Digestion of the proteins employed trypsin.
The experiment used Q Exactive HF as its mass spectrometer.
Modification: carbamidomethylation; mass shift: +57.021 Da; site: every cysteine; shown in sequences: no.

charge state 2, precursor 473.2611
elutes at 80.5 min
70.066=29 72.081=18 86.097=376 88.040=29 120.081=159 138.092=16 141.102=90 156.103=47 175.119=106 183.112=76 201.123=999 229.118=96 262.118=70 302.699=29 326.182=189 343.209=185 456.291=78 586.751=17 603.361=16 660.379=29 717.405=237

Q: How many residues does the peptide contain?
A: It contains 9 residues.

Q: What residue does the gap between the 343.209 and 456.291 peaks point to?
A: gap=113.082; residue=leucine or isoleucine (L/I); residue mass=113.084

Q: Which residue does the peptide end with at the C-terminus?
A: The residue is arginine (R).

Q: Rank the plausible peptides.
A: DLGGFLPAR [99%]

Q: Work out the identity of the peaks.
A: 70.066 (Imm-P) | 86.097 (Imm-L/I) | 88.040 (a1) | 120.081 (Imm-F) | 175.119 (y1) | 201.123 (a2) | 229.118 (b2) | 262.118 (internal GGF) | 326.182 (y3-NH3) | 343.209 (y3) | 456.291 (y4) | 603.361 (y5) | 660.379 (y6) | 717.405 (y7)

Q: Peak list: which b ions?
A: b2.

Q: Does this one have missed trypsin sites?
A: Zero missed sites.